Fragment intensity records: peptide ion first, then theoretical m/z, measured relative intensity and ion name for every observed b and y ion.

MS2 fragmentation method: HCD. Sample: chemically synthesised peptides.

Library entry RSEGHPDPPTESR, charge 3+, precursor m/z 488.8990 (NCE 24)
898.427, 19 = y8;
801.374, 19 = y7;
779.343, 140 = b7;
686.347, 590 = y6;
664.316, 3 = b6;
654.794, 4 = y12 2+;
602.273, 52 = b11 2+;
589.294, 66 = y5;
567.263, 356 = b5;
546.757, 15 = y10 2+;
537.752, 4 = b10 2+;
492.241, 7 = y4;
449.717, 264 = y8 2+;
438.702, 28 = b8 2+;
430.204, 19 = b4;
401.190, 5 = y7 2+;
390.175, 999 = b7 2+;
373.183, 19 = b3;
343.677, 489 = y6 2+;
332.662, 7 = b6 2+;
295.151, 8 = y5 2+;
284.135, 64 = b5 2+;
262.151, 72 = y2;
175.119, 5 = y1

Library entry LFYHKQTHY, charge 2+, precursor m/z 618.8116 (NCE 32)
1123.532, 120 = y8;
976.464, 860 = y7;
918.483, 117 = b7;
817.436, 113 = b6;
813.400, 915 = y6;
689.377, 160 = b5;
676.341, 955 = y5;
562.270, 607 = y8 2+;
561.282, 164 = b4;
548.246, 290 = y4;
528.275, 643 = b8 2+;
488.735, 999 = y7 2+;
424.223, 71 = b3;
420.188, 226 = y3;
407.204, 989 = y6 2+;
319.140, 500 = y2;
261.160, 848 = b2;
182.081, 133 = y1

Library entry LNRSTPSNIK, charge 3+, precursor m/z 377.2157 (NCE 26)
870.443, 44 = b8;
756.400, 8 = b7;
746.404, 8 = y7;
659.372, 19 = y6;
572.315, 243 = b5;
558.325, 999 = y5;
508.778, 855 = y9 2+;
471.267, 131 = b4;
461.272, 333 = y4;
451.756, 88 = y8 2+;
435.725, 6 = b8 2+;
374.240, 82 = y3;
335.188, 8 = b6 2+;
330.190, 30 = y6 2+;
286.661, 29 = b5 2+;
279.666, 513 = y5 2+;
260.197, 64 = y2;
236.137, 28 = b4 2+;
228.134, 27 = b2;
192.621, 22 = b3 2+;
147.113, 113 = y1